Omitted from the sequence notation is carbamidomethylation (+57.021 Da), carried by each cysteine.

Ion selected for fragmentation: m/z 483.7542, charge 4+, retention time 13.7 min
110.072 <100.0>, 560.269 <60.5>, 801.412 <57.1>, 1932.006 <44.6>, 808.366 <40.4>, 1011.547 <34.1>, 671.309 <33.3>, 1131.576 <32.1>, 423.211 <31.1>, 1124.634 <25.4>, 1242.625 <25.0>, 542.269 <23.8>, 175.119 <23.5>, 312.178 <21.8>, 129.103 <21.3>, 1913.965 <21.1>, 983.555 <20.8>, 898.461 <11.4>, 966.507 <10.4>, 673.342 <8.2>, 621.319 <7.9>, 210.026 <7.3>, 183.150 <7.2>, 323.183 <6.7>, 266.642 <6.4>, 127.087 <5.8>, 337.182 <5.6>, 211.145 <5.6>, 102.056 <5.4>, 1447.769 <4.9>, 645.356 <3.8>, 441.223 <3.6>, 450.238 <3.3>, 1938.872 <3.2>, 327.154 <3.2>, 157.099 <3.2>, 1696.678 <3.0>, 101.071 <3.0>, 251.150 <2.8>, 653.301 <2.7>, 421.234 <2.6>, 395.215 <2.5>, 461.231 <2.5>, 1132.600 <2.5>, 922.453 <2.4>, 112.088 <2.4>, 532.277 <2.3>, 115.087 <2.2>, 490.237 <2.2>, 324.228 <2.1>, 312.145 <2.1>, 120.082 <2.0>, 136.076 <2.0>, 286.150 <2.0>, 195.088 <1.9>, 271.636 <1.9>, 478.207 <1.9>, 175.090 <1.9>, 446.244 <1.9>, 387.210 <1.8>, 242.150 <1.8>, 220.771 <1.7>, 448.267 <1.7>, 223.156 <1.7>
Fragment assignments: 175.119 y1 +R, 312.178 y2 +H, 441.223 y3 +E, 542.269 y4 +T, 271.636 y4²⁺, 671.309 y5 +E, 808.366 y6 +H, 461.231 y7²⁺ +I, 1131.576 y9 +PI, 286.150 b2 +RE, 423.211 b3 +H, 560.269 b4 +H, 673.342 b5 +I, 337.182 b5²⁺, 801.412 b6 +Q, 898.461 b7 +P, 1011.547 b8 +I, 1124.634 b9 +I, 421.234 b10³⁺ +H, 653.301 y5-H2O, 327.154 y5-H2O²⁺, 1242.625 y10-NH3, 621.319 y10-H2O²⁺, 395.215 a3, 532.277 a4, 645.356 a5, 983.555 a8, 966.507 parent²⁺, 1932.006 parent, 183.150 internal PI-CO, 211.145 internal PI, 223.156 internal HI-CO, 242.150 internal IQ, 251.150 internal HI, 324.228 internal PII, 101.071 Q immonium, 102.056 E immonium, 110.072 H immonium, 112.088 R-NH3 immonium
Suggested sequence: REHHIQPIIHETEHR (99%)
Elemental formula: C83H130N30O24 | Monoisotopic mass: 1930.9874 Da | Bond coverage: 13 of 14 | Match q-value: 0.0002 | Protein match: Uncharacterized protein (ACA1_296050, L8HLH1) | Residues: 77-91 | Measured neutral mass: 1930.988 Da | Stretches of unproven order: R1-E2

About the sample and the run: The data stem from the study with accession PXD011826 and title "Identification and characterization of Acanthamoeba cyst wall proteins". Sample origin: Acanthamoeba castellanii str. Neff. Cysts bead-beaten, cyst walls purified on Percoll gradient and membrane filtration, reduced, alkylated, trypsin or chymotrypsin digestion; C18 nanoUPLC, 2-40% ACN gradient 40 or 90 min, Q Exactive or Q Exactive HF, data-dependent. Experimental condition: strain: Neff; material: purified mature cyst walls. The sample was digested using trypsin.